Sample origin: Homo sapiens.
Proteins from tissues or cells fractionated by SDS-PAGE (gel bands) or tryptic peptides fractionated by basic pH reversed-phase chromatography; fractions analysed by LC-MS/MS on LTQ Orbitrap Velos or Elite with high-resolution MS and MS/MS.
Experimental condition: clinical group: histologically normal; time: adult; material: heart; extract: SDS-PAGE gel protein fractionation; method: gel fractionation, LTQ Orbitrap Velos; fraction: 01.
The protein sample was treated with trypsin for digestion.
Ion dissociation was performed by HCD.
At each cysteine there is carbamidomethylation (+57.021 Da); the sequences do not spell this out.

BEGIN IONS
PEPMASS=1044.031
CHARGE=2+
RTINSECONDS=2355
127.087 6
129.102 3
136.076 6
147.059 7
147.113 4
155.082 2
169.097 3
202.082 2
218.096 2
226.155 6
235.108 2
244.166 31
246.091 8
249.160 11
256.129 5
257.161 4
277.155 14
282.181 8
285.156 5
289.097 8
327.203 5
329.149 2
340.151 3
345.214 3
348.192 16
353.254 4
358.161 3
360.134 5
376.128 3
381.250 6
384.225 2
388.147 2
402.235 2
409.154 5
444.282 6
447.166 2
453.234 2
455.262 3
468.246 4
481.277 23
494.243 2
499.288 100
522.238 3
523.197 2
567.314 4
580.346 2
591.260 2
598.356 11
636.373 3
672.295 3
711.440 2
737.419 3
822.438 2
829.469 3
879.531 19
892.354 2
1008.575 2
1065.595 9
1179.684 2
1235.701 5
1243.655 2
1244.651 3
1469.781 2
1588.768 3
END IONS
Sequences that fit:
  [Carbamyl]-IYAMNSEGLGEPALVPGTPK [0.99]
Modifications: carbamylation on the N-terminus
Calculated mass: 2086.0405 Da
Cleavages seen: 12 of 19
Source protein: Titin (TTN, Q8WZ42)
Location: 22758-22777
Protein's organism: Homo sapiens
Precursor neutral mass: 2086.047 Da
Stretches of unproven order: I1-M4, N5-E7, G8-L9, P12-A13
What each peak is:
mz,ion
127.087,int. PG-CO
129.102,a1
136.076,Imm-Y
147.113,y1
155.082,int. PG
169.097,int. PA
202.082,int. NS
218.096,int. MN-CO
226.155,y2-H2O
235.108,int. YA
244.166,y2
246.091,int. MN
256.129,int. PGT
282.181,int. PAL
327.203,y3-H2O
345.214,y3
381.250,int. PALV
384.225,y4-H2O
388.147,int. NSEG
402.235,y4
481.277,y5-H2O
494.243,a4
499.288,y5
522.238,b4
580.346,y6-H2O
598.356,y6
711.440,y7
879.531,y9
892.354,b8-NH3
1008.575,y10
1065.595,y11
1235.701,y13
1588.768,b15